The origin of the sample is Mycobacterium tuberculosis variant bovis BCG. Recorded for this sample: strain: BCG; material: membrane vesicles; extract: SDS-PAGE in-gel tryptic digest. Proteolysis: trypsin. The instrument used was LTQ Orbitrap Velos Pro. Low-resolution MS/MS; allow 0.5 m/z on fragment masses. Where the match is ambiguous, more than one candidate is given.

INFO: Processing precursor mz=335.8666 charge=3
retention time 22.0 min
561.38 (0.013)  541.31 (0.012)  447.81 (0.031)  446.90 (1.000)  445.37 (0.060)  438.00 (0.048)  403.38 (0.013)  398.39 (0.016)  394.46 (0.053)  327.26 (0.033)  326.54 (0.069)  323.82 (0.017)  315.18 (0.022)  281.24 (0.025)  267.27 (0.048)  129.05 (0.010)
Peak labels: 281.24 = b5++; 315.18 = y3-NH3; 445.37 = y4; 446.90 = y8++; 561.38 = b5
Candidate: IPHNVLNAK
Chance of being right: 99%
Elemental formula: C45H76N14O12; Precursor mass error: +1.2 ppm; Matched intensity: 76%; Bond coverage: 2 of 8; Protein: Protein translocase subunit SecA 1 (secA1, P9WGP5); Position in protein: 455-463; Species: Mycobacterium tuberculosis; Order taken from the database: P2-V5, L6-K9